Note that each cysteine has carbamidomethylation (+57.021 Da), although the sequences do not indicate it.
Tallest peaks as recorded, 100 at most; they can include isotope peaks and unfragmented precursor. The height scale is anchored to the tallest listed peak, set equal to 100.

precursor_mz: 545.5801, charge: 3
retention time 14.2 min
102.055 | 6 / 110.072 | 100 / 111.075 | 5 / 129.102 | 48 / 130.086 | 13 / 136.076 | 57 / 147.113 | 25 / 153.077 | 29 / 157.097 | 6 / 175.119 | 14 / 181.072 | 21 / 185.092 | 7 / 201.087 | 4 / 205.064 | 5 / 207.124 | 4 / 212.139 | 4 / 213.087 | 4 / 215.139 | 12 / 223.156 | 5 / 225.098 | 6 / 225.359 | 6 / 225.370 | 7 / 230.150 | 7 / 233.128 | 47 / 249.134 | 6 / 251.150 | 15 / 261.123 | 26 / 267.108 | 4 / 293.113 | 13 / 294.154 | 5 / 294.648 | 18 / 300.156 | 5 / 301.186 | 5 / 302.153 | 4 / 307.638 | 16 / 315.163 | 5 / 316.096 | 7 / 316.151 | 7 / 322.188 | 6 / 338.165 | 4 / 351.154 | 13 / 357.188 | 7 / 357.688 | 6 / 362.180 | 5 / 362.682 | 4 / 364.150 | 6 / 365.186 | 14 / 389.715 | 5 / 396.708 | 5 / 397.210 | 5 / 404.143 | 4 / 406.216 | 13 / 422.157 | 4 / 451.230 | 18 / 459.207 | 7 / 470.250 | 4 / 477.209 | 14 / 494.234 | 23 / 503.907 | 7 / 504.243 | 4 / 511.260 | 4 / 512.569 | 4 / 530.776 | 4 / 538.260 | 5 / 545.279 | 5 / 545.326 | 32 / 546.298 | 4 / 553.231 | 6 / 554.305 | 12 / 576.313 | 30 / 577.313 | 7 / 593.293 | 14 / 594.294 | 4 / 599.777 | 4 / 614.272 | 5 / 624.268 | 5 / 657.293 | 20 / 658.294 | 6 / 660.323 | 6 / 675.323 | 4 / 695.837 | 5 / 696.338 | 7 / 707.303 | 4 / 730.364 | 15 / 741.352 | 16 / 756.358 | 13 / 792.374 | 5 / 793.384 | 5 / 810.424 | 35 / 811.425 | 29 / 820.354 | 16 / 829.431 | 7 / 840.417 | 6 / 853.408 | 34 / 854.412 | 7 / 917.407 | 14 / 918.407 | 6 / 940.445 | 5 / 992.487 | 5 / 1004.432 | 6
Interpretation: unknown
Neutral mass: 1633.718 Da

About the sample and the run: Sample origin: Mus musculus. The proteins were cleaved with trypsin. Tandem mass spectra were obtained by HCD.